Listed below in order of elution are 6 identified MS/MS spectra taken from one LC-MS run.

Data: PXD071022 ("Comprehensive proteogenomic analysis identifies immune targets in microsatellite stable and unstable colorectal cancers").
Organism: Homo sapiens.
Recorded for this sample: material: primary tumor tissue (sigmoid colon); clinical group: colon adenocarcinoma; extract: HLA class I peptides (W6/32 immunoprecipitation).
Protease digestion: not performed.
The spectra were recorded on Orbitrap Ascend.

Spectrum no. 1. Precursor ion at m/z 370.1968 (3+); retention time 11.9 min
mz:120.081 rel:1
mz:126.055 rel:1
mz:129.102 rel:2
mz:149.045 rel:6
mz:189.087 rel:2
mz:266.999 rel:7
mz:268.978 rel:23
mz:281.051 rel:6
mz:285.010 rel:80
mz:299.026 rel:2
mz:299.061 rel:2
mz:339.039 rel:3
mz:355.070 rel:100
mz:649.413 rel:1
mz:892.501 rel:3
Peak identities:
120.081,imm. F
189.087,a2
649.413,y5
892.501,y7
Call: SENEARKKF (confidence 0.90)
Backbone bonds with an ion: 2 of 8
Protein match: Serine/threonine-protein kinase SIK1 (SIK1, P57059)
Taxon: Homo sapiens

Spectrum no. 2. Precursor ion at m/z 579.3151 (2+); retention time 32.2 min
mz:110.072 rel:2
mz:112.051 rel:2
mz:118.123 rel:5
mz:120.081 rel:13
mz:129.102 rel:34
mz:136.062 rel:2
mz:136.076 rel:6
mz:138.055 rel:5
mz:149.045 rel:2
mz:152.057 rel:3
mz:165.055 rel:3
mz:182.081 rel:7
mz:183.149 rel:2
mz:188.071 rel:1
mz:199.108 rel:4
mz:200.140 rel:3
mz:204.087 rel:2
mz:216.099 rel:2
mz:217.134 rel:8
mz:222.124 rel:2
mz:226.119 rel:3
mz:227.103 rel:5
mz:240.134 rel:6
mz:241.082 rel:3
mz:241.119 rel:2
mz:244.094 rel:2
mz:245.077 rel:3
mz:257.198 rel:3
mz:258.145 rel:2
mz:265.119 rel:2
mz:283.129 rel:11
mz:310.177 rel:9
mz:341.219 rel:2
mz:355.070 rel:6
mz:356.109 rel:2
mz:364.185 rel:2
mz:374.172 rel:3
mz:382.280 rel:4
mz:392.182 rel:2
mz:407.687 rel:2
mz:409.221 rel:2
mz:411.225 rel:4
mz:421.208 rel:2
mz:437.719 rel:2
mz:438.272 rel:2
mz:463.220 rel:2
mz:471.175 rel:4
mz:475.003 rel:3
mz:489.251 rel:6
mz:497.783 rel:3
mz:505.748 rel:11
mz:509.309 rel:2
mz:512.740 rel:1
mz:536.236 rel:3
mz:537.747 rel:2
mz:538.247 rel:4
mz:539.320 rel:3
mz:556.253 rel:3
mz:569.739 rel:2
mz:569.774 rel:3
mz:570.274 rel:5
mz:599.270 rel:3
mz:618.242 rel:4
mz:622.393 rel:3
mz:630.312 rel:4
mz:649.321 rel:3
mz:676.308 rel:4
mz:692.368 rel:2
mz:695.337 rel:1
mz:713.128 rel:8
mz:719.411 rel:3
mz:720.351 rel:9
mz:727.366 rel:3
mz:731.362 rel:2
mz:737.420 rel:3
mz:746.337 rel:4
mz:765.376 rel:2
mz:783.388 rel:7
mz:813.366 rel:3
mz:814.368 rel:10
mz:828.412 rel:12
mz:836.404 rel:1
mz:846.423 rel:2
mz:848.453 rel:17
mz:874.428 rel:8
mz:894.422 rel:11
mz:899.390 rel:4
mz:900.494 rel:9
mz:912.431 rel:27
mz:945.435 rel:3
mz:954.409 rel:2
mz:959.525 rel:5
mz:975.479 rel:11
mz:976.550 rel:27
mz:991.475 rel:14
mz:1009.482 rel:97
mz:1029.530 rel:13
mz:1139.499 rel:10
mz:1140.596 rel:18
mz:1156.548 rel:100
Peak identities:
136.076,imm. Y
182.081,y1
240.134,b2-H2O
241.119,b2-NH3
258.145,b2
310.177,y2
421.208,b3
438.272,y3
509.309,y4
536.236,b4
622.393,y5
649.321,b5
719.411,y6-H2O
720.351,b6
737.420,y6
848.453,b7
959.525,b8-NH3
976.550,b8
1029.530,y8
Call: KEYDLAKKY (confidence 0.99)
Backbone bonds with an ion: 8 of 8
Another precursor seems to contribute: FPEEDKKTY, charge 2, m/z 578.78; its peaks: y2 283.129, b3 374.172, y3 411.225, y4 539.320, b5 618.242, b6 746.337, y6 783.388, b7 874.428, y7 912.431, b8 975.479, y8 1009.482

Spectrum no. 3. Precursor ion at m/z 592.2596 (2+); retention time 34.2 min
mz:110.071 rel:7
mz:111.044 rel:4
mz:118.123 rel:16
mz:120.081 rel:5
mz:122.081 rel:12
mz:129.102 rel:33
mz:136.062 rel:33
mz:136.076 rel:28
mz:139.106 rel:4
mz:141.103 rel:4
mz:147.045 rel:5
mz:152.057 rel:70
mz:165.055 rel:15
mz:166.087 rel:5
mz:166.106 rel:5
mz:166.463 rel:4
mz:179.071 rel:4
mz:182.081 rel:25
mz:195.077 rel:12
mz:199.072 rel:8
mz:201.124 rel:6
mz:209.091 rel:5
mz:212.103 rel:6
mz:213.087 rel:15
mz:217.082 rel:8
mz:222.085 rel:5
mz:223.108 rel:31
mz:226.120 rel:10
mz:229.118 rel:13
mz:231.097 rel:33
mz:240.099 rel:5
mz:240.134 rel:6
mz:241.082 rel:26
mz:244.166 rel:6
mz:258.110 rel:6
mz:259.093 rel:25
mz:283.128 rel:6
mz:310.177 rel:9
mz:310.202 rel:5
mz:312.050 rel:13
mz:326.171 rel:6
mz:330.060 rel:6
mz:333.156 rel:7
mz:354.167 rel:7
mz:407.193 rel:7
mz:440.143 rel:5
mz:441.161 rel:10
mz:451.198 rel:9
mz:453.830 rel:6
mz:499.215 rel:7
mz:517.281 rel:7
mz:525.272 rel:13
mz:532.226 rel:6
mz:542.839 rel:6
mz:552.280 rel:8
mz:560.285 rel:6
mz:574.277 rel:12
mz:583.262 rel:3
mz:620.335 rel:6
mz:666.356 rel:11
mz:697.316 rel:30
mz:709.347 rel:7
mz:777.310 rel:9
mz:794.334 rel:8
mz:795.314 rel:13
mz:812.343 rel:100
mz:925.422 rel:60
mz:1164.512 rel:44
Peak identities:
136.076,imm. Y
182.081,y1
199.072,int(DT-H2O)
201.124,int(ID-CO)
217.082,int(DT)
229.118,int(ID)
231.097,a2
241.082,b2-H2O
259.093,b2
310.177,y2
354.167,b3-H2O
407.193,y3-NH3
525.272,y4
697.316,y6
794.334,y7-H2O
795.314,y7-NH3
812.343,y7
925.422,y8
Call: EEIDGDTNKY (confidence 0.99)
Backbone bonds with an ion: 6 of 9
Protein match: DNA polymerase alpha catalytic subunit (POLA1, P09884)
Taxon: Homo sapiens

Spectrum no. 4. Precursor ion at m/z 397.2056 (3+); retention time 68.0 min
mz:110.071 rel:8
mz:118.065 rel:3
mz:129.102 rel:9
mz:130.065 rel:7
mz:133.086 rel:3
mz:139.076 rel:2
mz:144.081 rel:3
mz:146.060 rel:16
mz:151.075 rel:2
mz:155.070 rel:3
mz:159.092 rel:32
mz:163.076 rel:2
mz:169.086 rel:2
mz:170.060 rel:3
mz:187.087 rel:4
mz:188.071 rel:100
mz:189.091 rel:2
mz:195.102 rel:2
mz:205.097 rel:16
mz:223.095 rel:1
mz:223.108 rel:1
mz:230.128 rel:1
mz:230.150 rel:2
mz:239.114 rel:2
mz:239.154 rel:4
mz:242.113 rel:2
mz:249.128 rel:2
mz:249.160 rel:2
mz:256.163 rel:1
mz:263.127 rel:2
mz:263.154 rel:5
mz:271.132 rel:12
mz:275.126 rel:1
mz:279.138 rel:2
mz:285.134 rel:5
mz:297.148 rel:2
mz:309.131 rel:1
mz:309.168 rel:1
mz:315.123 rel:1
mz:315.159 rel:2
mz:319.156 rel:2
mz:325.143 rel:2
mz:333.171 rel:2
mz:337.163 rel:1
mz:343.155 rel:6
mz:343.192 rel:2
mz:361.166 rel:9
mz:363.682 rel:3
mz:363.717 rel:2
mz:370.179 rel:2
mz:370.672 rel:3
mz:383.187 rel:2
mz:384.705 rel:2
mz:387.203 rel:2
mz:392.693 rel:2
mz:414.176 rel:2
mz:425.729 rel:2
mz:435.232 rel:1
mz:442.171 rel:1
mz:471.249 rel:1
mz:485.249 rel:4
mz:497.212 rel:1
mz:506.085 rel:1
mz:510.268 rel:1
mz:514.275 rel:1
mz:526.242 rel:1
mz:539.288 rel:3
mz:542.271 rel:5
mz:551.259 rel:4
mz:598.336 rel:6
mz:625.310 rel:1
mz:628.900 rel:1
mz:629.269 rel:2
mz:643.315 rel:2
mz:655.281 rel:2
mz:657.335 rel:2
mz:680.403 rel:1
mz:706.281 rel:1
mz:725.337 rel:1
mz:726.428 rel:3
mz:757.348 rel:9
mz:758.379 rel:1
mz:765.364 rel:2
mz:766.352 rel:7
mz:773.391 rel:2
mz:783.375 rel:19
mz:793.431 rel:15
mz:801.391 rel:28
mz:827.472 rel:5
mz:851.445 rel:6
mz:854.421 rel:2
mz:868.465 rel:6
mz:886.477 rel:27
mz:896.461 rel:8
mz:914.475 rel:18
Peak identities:
110.071,imm. H
159.092,imm. W
187.087,y1-H2O
205.097,y1
230.150,a2
263.127,b4-NH3^2
363.682,b6-H2O^2
387.203,b3-H2O
414.176,int(EFH)
514.275,a4
542.271,b4
625.310,b5-H2O
643.315,b5
773.391,a7
783.375,b7-H2O
801.391,b7
886.477,a8
896.461,b8-H2O
914.475,b8
Call: KEFHTTGLAW (confidence 0.99)
Backbone bonds with an ion: 5 of 9
Protein match: Adenylyl cyclase-associated protein 1 (CAP1, Q01518)
Taxon: Homo sapiens
Another precursor seems to contribute: IYSTKLYRF, charge 3, m/z 397.56; its peaks: y3 485.249, y4 598.336, y5 726.428, y6 827.472

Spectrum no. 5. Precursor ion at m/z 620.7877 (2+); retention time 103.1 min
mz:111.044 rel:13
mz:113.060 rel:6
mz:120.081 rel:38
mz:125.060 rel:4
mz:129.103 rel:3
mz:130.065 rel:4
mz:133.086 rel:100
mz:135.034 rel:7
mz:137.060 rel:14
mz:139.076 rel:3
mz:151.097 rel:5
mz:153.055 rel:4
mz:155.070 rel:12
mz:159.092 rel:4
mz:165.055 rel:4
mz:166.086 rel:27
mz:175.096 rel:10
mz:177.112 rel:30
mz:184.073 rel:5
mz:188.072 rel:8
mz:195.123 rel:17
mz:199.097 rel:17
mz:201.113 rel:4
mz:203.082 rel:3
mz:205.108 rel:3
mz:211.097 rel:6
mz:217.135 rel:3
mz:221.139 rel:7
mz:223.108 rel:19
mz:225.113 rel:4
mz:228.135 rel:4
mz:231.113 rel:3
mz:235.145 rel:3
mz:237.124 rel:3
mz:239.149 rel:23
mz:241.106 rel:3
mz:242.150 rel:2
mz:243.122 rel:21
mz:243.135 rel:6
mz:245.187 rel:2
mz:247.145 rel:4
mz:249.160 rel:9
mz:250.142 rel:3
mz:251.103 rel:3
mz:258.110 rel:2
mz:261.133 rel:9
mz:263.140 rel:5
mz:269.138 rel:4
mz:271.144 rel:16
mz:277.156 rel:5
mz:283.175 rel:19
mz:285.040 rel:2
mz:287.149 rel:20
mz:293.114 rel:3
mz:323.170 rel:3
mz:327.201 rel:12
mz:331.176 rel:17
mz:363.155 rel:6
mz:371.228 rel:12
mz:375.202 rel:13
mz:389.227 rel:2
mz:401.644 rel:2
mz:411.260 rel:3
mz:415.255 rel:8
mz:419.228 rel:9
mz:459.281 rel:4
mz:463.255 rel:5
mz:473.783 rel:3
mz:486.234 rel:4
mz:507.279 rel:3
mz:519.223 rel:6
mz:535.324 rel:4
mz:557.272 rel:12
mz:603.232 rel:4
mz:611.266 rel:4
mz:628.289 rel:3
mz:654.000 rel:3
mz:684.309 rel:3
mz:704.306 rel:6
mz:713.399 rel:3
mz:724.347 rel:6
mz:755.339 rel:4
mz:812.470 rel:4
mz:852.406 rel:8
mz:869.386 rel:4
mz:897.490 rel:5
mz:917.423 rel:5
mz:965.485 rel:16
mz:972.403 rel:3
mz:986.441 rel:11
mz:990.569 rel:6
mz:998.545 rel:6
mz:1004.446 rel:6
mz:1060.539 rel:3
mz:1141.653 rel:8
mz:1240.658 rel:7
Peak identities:
120.081,imm. F
166.086,y1
231.113,a2
237.124,y2
486.234,b4
557.272,b5
684.309,y6
755.339,y7
869.386,y8
917.423,b8
986.441,b9-H2O
1004.446,b9
Call: [Gln->pyro-Glu]-QFLNAKCESAF (confidence 0.90)
Backbone bonds with an ion: 6 of 10
Protein match: Large ribosomal subunit protein eL24 (RPL24, P83731)
Taxon: Homo sapiens

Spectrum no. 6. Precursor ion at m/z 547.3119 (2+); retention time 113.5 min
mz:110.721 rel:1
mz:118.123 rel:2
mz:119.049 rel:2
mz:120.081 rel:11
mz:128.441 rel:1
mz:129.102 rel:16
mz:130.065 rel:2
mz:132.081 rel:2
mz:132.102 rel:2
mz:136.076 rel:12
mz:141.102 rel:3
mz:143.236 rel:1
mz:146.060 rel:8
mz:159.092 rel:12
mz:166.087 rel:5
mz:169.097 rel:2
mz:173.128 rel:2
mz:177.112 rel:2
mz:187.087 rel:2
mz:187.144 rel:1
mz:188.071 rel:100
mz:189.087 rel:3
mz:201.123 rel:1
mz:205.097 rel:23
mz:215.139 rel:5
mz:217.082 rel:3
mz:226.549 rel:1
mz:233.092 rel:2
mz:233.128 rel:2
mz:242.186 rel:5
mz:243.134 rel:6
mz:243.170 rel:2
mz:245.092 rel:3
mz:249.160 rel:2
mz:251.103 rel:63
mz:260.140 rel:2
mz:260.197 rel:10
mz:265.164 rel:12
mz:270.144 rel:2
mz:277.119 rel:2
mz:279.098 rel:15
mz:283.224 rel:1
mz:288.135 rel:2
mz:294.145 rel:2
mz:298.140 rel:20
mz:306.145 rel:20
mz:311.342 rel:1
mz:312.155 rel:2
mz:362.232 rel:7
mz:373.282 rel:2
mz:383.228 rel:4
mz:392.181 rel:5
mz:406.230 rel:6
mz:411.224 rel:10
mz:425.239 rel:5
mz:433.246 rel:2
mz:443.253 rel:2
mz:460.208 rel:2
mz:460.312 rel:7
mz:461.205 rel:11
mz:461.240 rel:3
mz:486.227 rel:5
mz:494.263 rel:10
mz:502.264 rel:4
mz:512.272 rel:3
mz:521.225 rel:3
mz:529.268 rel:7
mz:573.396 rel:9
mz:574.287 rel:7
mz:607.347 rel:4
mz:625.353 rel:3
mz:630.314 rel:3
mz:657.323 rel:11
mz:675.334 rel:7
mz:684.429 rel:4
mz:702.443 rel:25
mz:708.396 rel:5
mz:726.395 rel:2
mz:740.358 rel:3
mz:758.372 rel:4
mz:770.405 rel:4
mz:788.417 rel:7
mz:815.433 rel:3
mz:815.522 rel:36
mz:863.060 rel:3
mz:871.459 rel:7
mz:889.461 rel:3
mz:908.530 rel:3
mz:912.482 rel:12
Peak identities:
132.102,y1
136.076,imm. Y
242.186,y2-H2O
243.170,y2-NH3
251.103,a2
260.197,y2
279.098,b2
373.282,y3
392.181,b3
443.253,int(LELS)
460.312,y4
521.225,b4
573.396,y5
684.429,y6-H2O
702.443,y6
815.522,y7
Call: DYLELSLKL (confidence 0.99)
Backbone bonds with an ion: 7 of 8
Protein match: Guanylate-binding protein 2 (GBP2, P32456)
Taxon: Homo sapiens
Another precursor seems to contribute: YPAEITLTW, charge 2, m/z 547.28; its peaks: y1 205.097, y2 306.145, b4 461.205, b5 574.287, b6 675.334, b7 788.417, b8 889.461